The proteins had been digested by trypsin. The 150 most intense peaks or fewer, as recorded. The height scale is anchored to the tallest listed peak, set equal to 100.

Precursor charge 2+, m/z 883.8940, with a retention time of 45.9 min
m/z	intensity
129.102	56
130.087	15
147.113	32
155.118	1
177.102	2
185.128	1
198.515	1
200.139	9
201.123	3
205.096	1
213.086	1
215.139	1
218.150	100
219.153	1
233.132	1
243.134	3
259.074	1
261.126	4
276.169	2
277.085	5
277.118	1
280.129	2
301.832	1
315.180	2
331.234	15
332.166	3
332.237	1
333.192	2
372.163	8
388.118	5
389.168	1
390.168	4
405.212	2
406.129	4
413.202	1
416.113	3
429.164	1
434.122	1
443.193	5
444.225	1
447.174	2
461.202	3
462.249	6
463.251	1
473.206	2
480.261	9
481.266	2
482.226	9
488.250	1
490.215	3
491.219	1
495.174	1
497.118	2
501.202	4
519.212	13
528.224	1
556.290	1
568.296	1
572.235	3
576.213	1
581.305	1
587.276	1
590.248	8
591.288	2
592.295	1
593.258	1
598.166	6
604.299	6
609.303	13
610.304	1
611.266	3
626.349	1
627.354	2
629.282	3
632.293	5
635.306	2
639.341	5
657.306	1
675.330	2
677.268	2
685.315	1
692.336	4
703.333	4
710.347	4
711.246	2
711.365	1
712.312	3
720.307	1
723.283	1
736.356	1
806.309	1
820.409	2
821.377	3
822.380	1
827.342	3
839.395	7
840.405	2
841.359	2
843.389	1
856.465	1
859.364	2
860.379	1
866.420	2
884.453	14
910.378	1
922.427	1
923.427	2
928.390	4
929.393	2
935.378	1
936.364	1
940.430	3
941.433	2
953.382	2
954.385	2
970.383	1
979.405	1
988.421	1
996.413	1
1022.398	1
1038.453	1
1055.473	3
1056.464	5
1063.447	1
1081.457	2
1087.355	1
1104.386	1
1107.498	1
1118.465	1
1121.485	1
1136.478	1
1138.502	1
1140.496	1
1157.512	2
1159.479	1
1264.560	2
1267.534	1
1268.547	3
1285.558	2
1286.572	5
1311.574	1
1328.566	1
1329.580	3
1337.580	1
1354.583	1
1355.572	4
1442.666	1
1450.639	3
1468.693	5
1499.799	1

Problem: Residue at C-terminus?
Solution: Lysine (K)

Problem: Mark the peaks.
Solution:
  218.15 y(2)
  129.10 y(1)-H2O
  147.11 y(1)
  331.23 y(3)
  130.09 y(1)-NH3
  609.30 b(5)
  200.14 y(2)-H2O
  482.23 y(4)
  480.26 b(4)
  839.40 b(7)
  462.25 b(4)-H2O
  710.35 b(6)
  692.34 b(6)-H2O
  928.39 y(8)
  712.31 y(6)
  1055.47 b(9)
  821.38 b(7)-H2O
  611.27 y(5)
  1268.55 b(11)-NH3
  940.43 b(8)
  201.12 y(2)-NH3
  827.34 y(7)
  333.19 b(3)
  177.10 a(2)
  315.18 b(3)-H2O
  497.12 internal DTEC[Trioxidation]
  923.43 b(8)-NH3
  941.43 b(8) M+1
  840.41 b(7) M+1
  276.17 internal FK
  1285.56 b(11)
  481.27 b(4) M+1
  405.21 internal KFE
  447.17 internal TETD
  591.29 b(5)-H2O
  929.39 y(8) M+1
  185.13 internal IA
  277.12 internal FE
  219.15 y(2) M+1
  822.38 b(7)-H2O M+1
  610.30 b(5) M+1
  332.24 y(3) M+1
  1138.50 b(10)-H2O
  495.17 internal TEC[Trioxidation]I
  593.26 y(5)-H2O
  910.38 y(8)-H2O
  1038.45 b(9)-NH3
  922.43 b(8)-H2O
  581.31 a(5)
  205.10 b(2)
  1267.53 b(11)-H2O
  592.30 b(5)-H2O M+1
  463.25 b(4)-H2O M+1

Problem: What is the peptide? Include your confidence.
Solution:
#1 GFKFETETDTEC[Trioxidation]IAK: 90%

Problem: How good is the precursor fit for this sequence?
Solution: Theoretical m/z 883.8931; mass error +1.0 ppm.

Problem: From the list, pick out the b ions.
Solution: b2, b3, b4, b5, b6, b7, b8, b9 and b11.